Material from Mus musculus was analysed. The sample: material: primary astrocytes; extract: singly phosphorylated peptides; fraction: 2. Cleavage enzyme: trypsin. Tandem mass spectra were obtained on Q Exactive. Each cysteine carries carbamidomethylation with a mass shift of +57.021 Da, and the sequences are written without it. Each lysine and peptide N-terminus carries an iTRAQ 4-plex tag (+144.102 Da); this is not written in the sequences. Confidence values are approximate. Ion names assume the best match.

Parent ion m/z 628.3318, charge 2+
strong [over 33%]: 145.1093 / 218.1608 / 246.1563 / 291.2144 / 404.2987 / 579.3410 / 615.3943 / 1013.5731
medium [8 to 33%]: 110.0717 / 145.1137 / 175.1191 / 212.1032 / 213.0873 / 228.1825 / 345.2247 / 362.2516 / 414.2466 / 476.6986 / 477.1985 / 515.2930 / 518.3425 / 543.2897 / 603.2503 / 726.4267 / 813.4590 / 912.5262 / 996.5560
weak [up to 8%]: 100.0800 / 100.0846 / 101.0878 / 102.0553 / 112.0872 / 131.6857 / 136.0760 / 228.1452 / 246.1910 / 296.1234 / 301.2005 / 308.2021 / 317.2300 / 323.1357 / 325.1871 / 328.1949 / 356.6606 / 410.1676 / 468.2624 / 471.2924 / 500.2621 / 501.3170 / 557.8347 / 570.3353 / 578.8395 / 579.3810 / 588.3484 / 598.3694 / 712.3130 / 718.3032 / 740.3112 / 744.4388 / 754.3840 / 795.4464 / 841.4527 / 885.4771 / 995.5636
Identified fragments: 291.2144 = y1; 404.2987 = y2; 518.3425 = y3; 615.3943 = y4; 308.2021 = y4^2; 744.4388 = y5; 246.1563 = b1; 345.2247 = b2; 501.3170 = y3-NH3; 598.3694 = y4-NH3; 726.4267 = y5-H2O; 813.4590 = y6-H3PO4; 912.5262 = y7-H3PO4; 414.2466 = b3-H3PO4; 543.2897 = b4-H3PO4; 754.3840 = b6-H3PO4; 218.1608 = a1; 317.2300 = a2; 579.3410 = precursor-H3PO4^2; 212.1032 = internal PN; 325.1871 = internal PNL; 102.0553 = imm(E); 145.1093 = tag ion
Candidate: TVS[Phospho]EPNLK
Estimated confidence: near certain, 99%
Runners-up: none in contention